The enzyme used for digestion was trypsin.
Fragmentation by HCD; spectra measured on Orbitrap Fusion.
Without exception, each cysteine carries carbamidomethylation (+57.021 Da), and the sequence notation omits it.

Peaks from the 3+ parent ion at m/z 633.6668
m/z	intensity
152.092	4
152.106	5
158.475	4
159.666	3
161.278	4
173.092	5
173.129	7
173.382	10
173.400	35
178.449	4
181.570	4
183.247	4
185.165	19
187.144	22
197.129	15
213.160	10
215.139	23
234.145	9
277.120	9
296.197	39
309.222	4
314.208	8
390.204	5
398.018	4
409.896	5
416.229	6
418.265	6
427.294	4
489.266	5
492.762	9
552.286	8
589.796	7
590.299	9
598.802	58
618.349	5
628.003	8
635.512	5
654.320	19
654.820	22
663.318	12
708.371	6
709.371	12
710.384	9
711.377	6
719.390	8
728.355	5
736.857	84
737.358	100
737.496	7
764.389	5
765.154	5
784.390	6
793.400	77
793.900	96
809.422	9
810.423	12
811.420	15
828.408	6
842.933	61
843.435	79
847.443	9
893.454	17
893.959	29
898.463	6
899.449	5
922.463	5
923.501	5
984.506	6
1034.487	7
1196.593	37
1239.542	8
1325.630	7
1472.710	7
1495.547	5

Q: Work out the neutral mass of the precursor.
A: From (m/z − 1.00728) × 3 we get 1897.979 Da.

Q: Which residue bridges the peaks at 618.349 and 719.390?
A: The match is threonine (T): gap 101.041, residue mass 101.048.

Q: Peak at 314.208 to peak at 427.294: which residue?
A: Taking the difference yields 113.086, in agreement with leucine or isoleucine (L/I), residue mass 113.084.

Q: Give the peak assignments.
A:
234.145,y2 +SK
418.265,y4 +AL
618.349,y6 +AE
719.390,y7 +T
847.443,y8 +Q
984.506,y9 +H
492.762,y9²⁺
1196.593,y11 +PD
598.802,y11²⁺
1325.630,y12 +E
663.318,y12²⁺
1472.710,y13 +F
736.857,y13²⁺
793.400,y14²⁺ +I
842.933,y15²⁺ +V
893.454,y16²⁺ +T
215.139,b2 +LT
314.208,b3 +V
427.294,b4 +I
589.796,y11-H2O²⁺
654.320,y12-H2O²⁺
728.355,y13-NH3²⁺
784.390,y14-H2O²⁺
197.129,b2-H2O
296.197,b3-H2O
187.144,a2
628.003,prec-NH3³⁺
173.092,int. TA
185.165,int. VI-CO
213.160,int. VI
277.120,int. FE
390.204,int. IFE
590.299,y11-H2O²⁺ isotope
654.820,y12-H2O²⁺ isotope
737.358,y13²⁺ isotope
793.900,y14²⁺ isotope
843.435,y15²⁺ isotope
893.959,y16²⁺ isotope

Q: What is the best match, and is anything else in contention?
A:
* LTVIFEPDHQTAEALSK (0.99)

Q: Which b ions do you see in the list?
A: b2, b3 and b4.

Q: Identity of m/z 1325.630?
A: The ion at m/z 1325.630 is y12, corresponding to the last 12 residues (EPDHQTAEALSK), charge 1+.

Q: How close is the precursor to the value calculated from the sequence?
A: Taking 633.6668 as the calculated m/z, the error equals 0.0 ppm.

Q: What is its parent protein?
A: Histidine--tRNA ligase (hisS, A0A0D8FTV4), residues 349 to 365.